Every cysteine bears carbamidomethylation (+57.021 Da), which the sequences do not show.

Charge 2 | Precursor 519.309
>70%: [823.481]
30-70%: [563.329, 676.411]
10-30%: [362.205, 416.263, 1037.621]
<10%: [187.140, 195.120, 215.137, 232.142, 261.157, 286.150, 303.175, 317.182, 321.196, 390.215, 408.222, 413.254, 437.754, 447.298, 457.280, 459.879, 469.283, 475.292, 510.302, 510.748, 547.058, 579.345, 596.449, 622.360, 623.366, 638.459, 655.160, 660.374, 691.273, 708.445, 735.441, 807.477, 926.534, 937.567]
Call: TLFLFIAGR
ID confidence: 99%
Alternative assignments: none
Modified residues: none
Matched intensity: 85%
Cleavages seen: 6 of 8
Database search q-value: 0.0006
Taxon: Mus musculus
Neutral mass: 1036.603 Da
Order taken from the database: T1-L2, G8-R9
Ion assignments: 232.14 y2 +GR, 303.18 y3 +A, 416.26 y4 +I, 563.33 y5 +F, 676.41 y6 +L, 823.48 y7 +F, 215.14 b2 +TL, 362.21 b3 +F, 475.29 b4 +L, 622.36 b5 +F, 735.44 b6 +I, 286.15 y3-NH3, 457.28 b4-H2O, 447.30 a4, 510.30 precursor-H2O^2, 261.16 internal LF

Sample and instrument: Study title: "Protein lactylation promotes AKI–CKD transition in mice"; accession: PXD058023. The origin of the sample is Mus musculus. Conditions of this sample: material: kidney. The protease used was trypsin. Spectra were acquired on timsTOF Pro. These are deconvoluted peaks, so an ion of higher charge, the precursor included, can appear at its 1+ m/z.